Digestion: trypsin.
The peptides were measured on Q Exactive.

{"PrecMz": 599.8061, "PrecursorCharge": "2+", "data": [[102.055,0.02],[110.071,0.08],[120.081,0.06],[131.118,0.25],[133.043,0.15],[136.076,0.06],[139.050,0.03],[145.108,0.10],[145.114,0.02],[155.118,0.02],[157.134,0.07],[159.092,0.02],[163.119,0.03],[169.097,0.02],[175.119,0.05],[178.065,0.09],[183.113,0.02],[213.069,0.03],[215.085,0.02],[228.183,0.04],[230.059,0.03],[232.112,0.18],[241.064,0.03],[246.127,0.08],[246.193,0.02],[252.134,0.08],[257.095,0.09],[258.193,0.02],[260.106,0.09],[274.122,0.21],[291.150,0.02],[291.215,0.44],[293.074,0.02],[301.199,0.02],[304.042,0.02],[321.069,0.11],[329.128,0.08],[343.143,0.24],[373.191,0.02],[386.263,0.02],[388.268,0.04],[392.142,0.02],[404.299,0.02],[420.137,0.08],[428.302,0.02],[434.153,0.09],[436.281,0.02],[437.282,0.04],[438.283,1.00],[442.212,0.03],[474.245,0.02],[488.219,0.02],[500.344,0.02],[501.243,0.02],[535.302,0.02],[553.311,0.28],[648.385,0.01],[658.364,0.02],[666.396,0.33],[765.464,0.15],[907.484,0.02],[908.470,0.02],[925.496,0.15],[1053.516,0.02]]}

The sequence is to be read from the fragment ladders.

For the precursor at m/z 599.8061 in charge state 2+, the neutral mass is 1197.598 Da.

y fragments, read from the C-terminus, starting with one water and one proton (19.018):
y1 291.215: +272.197 = K(+144.10)
y2 438.283: +147.068 = F
y3 553.311: +115.028 = D
y4 666.396: +113.085 = L/I
y5 765.464: +99.068 = V
y6 925.496: +160.032 = C(+57.02)
Mass difference, last y ion to MH+: 273.11 = possibly C(+57.02) + L/I, or S + W (order not shown)

b-ion series, N-terminus onward, starting at 1.007 (a proton):
b2 274.122: +273.115 = possibly C(+57.02) + L/I, or S + W (order not shown)
b3 434.153: +160.031 = C(+57.02)

These singly charged ions give only part of the sequence: [273.115]C[+57.0215]VLDFK[+144.1021]. L = Leu or Ile.

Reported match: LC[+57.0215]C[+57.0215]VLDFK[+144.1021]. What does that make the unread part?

- LC[+57.0215]: calculated 273.115, observed 273.115
Its calculated mass is 1197.601 Da, and the precursor gives 1197.598.

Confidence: confident
Peak annotations: 438.283: y2, 291.215: y1, 666.396: y4, 553.311: y3, 274.122: b2, 232.112: C[+57.0215]V-CO internal, 765.464: y5, 925.496: y6, 133.043: Imm-C(cam), 321.069: C[+57.0215]C[+57.0215] internal, 145.108: cleaved tag, 434.153: b3, 260.106: C[+57.0215]V internal, 246.127: a2, 420.137: C[+57.0215]C[+57.0215]V internal, 120.081: Imm-F, 373.191: C[+57.0215]VL internal, 488.219: C[+57.0215]VLD internal, 908.470: y6-NH3, 293.074: C[+57.0215]C[+57.0215]-CO internal, 535.302: y3-H2O, 907.484: y6-H2O, 648.385: y4-H2O